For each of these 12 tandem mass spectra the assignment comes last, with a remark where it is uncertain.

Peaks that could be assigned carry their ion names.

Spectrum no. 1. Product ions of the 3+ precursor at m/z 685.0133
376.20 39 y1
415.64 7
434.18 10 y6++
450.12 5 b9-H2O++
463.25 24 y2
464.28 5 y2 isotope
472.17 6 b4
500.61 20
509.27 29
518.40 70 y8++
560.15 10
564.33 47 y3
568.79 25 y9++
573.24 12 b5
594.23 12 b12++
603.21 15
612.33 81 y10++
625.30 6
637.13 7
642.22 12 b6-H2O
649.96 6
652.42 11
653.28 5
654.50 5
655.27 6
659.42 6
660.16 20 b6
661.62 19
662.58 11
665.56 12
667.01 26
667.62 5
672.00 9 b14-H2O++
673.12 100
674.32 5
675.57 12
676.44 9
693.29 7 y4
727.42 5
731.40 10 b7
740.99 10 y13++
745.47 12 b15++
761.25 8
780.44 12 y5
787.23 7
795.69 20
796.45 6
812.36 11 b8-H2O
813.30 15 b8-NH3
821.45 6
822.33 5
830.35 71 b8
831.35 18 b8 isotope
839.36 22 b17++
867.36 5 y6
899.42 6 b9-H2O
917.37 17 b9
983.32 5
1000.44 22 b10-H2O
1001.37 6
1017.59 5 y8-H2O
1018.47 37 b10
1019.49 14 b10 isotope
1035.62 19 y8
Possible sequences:
1) QNQTTSAVSTPASSETSK(+229.16), 99%
Matched intensity: 63% | From protein: E3 SUMO-protein ligase RanBP2 (RANBP2, P49792) | Taxon: Homo sapiens | Measured neutral mass: 2052.018 Da

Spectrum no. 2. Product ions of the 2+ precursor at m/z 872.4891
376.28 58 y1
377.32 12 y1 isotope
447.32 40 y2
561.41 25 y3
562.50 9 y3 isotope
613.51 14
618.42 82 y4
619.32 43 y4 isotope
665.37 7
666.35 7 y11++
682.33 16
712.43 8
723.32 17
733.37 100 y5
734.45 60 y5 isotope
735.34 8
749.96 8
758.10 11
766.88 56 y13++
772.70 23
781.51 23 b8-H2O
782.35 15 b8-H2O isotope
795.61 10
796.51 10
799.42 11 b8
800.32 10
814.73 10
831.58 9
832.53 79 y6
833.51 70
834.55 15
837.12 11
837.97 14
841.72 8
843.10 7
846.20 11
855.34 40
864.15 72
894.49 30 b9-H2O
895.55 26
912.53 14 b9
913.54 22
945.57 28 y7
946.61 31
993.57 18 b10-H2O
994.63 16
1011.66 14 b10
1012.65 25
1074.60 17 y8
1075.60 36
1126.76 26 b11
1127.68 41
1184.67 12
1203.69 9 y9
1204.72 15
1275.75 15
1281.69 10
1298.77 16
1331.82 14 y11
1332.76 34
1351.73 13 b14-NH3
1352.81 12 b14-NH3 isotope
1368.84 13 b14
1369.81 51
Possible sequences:
1) LVSIGAEEIVDGNAK(+229.16), 99%
Matched intensity: 52% | From protein: Alpha-actinin-4 (ACTN4, O43707) | Taxon: Homo sapiens | Measured neutral mass: 1742.964 Da

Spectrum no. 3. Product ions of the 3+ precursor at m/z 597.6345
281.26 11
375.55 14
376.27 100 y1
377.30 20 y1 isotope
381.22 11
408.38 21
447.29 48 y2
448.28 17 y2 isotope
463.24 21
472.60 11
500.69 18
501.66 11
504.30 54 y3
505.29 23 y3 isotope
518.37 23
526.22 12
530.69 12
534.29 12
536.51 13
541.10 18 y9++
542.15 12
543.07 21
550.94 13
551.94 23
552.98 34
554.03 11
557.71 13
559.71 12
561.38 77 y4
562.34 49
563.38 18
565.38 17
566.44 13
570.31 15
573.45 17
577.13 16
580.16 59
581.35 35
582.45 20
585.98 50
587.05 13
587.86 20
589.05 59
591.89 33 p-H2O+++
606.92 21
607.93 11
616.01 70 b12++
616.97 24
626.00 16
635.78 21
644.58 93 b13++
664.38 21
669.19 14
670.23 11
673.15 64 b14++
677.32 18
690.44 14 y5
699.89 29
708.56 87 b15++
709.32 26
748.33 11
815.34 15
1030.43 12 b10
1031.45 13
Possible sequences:
1) DSSGNLHGYVAEGGAK(+229.16), 80%
Measured neutral mass: 1789.882 Da

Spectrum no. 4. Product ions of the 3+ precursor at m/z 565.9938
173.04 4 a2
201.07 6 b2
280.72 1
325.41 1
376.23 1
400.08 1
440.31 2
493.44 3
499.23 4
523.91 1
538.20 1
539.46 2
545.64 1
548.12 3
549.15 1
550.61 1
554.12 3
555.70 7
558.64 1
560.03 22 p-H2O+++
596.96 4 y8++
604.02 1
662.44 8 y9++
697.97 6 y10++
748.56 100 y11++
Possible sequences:
1) TVTAMDVVYALK(+229.16)R, 99%
Matched intensity: 80% | From protein: Histone H4 (H4C1, P62805) | Taxon: Homo sapiens | Measured neutral mass: 1694.960 Da

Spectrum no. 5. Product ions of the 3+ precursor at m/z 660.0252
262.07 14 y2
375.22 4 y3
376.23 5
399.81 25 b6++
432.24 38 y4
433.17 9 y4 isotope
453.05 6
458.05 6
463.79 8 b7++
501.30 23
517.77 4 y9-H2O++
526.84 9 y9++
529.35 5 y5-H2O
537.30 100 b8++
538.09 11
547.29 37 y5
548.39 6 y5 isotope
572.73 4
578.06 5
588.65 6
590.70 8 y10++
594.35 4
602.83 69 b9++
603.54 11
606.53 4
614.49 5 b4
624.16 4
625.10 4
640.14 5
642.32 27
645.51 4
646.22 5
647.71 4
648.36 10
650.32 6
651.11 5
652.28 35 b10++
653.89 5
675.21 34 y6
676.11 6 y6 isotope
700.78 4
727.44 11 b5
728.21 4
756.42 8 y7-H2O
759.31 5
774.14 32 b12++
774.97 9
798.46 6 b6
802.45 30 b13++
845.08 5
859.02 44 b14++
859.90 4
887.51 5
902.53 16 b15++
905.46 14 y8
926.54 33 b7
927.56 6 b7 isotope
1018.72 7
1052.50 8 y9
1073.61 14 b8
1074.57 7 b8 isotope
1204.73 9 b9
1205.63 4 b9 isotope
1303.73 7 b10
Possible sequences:
1) (+229.16)-IVGDLAQFMVQN(+0.98)GLSR, 99%
Matched intensity: 76% | From protein: Pyruvate carboxylase, mitochondrial (PC, P11498) | Taxon: Homo sapiens | Measured neutral mass: 1977.054 Da

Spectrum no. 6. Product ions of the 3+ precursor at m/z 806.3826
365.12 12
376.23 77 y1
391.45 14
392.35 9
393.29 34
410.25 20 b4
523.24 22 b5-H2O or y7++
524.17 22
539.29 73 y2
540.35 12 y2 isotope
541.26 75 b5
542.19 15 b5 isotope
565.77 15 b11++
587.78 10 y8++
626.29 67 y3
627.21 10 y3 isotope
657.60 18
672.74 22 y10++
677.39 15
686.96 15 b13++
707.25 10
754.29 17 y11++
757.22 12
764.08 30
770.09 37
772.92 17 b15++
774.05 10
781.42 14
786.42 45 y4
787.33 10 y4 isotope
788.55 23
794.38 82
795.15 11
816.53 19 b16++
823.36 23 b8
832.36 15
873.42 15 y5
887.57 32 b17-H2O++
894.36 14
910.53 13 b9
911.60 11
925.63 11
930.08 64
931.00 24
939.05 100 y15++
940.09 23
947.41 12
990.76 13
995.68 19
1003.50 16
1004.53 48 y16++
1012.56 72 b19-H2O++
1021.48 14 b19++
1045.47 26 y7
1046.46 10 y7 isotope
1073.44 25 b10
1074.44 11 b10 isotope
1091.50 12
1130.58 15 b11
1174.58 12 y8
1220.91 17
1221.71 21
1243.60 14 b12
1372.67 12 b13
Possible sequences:
1) QPAIMPGQSYGLEDGSC(+57.02)SYK(+229.16), 99%
Matched intensity: 61% | From protein: Heterogeneous nuclear ribonucleoprotein L (HNRNPL, P14866) | Taxon: Homo sapiens | Measured neutral mass: 2416.126 Da

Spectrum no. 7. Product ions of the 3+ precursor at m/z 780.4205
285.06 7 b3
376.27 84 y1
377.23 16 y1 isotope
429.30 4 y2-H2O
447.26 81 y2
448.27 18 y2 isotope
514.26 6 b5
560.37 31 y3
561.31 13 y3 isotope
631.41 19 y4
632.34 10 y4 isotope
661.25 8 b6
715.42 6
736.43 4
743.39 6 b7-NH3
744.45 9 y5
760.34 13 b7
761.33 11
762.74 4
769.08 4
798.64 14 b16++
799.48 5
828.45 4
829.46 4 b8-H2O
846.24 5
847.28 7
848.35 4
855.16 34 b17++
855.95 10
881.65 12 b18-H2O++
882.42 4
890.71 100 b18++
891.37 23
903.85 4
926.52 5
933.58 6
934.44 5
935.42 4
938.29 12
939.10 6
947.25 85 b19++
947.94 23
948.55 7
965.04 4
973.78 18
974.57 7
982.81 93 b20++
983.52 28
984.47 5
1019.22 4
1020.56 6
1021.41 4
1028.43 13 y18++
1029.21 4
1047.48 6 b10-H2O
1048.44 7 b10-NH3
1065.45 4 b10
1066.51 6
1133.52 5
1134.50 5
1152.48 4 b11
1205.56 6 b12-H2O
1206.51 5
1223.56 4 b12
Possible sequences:
1) NAVTQFVSSMSASADVLALAK(+229.16), 99%
Matched intensity: 73% | Measured neutral mass: 2338.240 Da

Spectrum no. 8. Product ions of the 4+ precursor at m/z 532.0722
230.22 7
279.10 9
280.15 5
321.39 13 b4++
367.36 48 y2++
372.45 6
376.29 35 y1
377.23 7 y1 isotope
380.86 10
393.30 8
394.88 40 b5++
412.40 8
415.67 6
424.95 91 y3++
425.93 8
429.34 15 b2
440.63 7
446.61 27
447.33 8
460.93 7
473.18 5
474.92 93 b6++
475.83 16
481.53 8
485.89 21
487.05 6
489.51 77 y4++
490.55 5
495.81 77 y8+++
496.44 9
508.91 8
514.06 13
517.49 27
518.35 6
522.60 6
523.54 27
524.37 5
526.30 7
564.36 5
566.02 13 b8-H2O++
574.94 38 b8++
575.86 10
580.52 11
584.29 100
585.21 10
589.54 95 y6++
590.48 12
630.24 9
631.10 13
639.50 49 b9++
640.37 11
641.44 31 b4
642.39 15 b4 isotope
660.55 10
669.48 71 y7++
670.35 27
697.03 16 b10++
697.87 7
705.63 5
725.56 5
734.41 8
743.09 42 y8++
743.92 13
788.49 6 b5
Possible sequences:
1) K(+229.16)AVLFC(+57.02)LSEDK(+229.16)K(+229.16), 80%
2) (+229.16)-KAVLFC(+57.02)LSEDK(+229.16)K(+229.16), 15%
The site of the modification is ambiguous.
From protein: Cofilin-1 (CFL1, P23528) | Taxon: Homo sapiens | Measured neutral mass: 2124.260 Da

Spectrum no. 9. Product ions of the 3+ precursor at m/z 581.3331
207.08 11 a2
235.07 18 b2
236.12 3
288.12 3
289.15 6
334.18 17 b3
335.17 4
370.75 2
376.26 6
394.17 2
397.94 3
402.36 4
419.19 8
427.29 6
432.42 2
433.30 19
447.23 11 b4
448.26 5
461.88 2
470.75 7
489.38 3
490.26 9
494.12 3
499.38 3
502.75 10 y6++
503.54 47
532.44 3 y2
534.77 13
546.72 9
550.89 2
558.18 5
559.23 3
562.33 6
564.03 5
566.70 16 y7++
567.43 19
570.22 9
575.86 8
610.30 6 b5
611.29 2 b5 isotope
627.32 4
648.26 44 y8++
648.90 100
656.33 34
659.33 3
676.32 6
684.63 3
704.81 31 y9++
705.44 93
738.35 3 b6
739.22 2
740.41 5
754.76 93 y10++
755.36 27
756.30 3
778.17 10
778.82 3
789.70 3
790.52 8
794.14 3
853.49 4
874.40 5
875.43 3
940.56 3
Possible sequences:
1) YAVLYQPLFDK(+229.16)R, 99%
Matched intensity: 33% | From protein: Nucleosome assembly protein 1-like 1 (NAP1L1, P55209) | Taxon: Homo sapiens | Measured neutral mass: 1740.977 Da

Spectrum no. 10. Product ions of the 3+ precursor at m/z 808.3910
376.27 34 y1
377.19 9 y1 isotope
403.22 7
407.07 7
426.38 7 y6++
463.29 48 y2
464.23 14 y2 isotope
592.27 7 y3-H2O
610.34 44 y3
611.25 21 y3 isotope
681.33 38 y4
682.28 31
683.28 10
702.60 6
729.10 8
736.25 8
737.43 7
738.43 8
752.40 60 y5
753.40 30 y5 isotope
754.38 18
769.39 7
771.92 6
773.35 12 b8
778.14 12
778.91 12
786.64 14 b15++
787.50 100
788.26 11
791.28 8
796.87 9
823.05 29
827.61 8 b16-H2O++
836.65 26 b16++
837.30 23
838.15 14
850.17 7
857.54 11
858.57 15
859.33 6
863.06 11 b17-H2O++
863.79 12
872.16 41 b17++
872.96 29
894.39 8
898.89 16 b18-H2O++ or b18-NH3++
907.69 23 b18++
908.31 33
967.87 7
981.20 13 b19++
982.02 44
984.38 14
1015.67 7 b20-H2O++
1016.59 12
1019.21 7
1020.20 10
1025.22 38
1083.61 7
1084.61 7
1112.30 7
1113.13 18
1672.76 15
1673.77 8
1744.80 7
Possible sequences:
1) ATGEADVEFVTHEDAVAAM(+15.99)SK(+229.16), 90%
Matched intensity: 42% | From protein: Heterogeneous nuclear ribonucleoprotein H3 (HNRNPH3, P31942) | Taxon: Homo sapiens | Measured neutral mass: 2422.151 Da

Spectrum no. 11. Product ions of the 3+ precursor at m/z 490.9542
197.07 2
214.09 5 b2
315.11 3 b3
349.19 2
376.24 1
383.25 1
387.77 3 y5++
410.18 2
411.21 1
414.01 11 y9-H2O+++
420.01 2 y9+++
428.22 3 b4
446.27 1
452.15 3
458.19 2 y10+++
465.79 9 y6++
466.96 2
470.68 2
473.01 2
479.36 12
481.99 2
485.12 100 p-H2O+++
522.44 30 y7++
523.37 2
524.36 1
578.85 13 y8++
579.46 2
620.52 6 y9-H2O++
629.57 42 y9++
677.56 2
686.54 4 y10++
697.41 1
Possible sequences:
1) VNTLIRPDGEK(+229.16), 99%
Matched intensity: 85% | From protein: Large ribosomal subunit protein uL23 (RPL23A, P62750) | Taxon: Homo sapiens | Measured neutral mass: 1469.841 Da

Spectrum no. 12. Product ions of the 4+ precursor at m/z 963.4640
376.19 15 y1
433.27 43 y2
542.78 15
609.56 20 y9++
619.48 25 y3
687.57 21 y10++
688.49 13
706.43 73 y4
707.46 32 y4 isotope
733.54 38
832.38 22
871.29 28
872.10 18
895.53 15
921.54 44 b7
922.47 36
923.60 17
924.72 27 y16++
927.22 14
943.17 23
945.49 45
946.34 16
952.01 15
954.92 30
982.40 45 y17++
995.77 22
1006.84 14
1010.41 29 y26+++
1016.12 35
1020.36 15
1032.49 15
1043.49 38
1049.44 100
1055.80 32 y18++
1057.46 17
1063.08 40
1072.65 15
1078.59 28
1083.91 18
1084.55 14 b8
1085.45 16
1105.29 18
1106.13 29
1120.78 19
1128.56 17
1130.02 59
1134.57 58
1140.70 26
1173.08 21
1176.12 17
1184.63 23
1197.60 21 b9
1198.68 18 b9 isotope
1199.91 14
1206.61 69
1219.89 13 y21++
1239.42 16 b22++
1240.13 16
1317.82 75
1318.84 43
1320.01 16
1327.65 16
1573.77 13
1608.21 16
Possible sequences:
1) (+229.16)-N(+0.98)GADYAVYINTAQEFDGSDSGARPDEAVSWGK(+229.16) isolated at M+1, 85%
Matched intensity: 28% | From protein: Deoxyhypusine synthase (DHPS, P49366) | Taxon: Homo sapiens | Measured neutral mass: 3849.827 Da (M+1 peak)

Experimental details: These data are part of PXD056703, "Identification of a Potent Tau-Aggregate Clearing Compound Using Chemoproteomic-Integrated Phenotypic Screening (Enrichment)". The biological source of the sample is Homo sapiens. Conditions of this sample: strain: SH-SY5Y; material: cell lysate; extract: streptavidin enrichment of probe-labelled proteins. Proteolysis: trypsin. Note that the data were acquired on Orbitrap Fusion Lumos with CID fragmentation. Low-resolution MS/MS; allow 0.5 m/z on fragment masses.